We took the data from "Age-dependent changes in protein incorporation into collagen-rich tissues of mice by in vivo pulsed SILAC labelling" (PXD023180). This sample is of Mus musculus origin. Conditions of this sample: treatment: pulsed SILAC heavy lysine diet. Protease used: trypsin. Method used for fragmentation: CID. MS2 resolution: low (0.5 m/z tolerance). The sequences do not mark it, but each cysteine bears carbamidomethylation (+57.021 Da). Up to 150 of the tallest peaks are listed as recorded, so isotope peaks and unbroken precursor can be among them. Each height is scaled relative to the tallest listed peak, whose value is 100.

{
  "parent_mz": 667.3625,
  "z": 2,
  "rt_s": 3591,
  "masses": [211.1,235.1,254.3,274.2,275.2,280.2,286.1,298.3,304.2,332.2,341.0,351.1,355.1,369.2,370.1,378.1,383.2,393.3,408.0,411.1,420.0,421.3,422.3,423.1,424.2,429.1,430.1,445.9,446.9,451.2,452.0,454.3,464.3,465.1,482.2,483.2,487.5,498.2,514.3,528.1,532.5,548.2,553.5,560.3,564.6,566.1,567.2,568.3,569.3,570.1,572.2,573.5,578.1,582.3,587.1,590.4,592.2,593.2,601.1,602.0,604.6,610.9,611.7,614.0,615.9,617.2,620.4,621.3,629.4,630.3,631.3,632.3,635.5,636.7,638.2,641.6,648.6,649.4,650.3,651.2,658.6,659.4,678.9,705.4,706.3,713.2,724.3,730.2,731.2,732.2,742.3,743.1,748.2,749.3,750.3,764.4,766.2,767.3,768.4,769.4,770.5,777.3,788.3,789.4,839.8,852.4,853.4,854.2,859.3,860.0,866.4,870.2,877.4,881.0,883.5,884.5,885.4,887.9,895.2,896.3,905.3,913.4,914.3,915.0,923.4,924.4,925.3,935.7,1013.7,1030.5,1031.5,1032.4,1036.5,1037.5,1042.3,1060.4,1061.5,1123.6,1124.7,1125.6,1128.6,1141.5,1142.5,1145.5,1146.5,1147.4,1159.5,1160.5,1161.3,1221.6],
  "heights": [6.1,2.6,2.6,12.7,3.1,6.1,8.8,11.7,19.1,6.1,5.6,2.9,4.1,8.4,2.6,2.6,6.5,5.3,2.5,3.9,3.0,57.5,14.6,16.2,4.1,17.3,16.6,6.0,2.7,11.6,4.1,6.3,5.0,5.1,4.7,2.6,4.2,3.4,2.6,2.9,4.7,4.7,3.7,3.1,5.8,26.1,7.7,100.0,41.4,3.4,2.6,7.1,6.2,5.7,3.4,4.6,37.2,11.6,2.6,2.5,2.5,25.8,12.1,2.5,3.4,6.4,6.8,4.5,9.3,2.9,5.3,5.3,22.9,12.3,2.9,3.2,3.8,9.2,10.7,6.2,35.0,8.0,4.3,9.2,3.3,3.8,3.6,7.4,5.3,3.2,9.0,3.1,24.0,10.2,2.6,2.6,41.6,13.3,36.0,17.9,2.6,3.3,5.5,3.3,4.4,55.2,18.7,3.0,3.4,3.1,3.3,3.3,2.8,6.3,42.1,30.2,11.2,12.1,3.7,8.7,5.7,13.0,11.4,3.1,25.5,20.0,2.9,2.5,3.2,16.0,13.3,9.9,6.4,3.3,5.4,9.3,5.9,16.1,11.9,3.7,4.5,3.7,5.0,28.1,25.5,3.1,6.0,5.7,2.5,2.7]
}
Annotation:
y(3) +M(ox)EK(+6) 429.1
y(4) +Y 592.2
y(5) +L 705.4
y(6) +F 852.4
y(7) +A 923.4
y(8) +L 1036.5
y(9) +S 1123.6
y(10)++ +P 610.9
b(2) +LP 211.1
b(3) +S 298.3
b(5) +LA 482.2
b(6) +F 629.4
b(7) +L 742.3
b(3)-H2O 280.2
b(5)-H2O 464.3
a(4) 383.2
prec-H2O++ 658.6
y(4) isotope 593.2
b(6) isotope 630.3
y(5) isotope 706.3
b(7) isotope 743.1
y(6) isotope 853.4
y(8) isotope 1037.5
y(9) isotope 1124.7
Putative peptide: LPSLAFLYM(ox)EK(+6)
Est. probability: 0.99
Chemical formula: C57[13C]6H98N12O17S
Theoretical neutral mass: 1332.7095 Da
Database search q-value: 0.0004
Source protein: Prolargin (Prelp, Q9JK53)
Position in protein: 145-155
Species: Mus musculus
Neutral mass: 1332.710 Da
Residues whose order the peaks leave open: M9-K11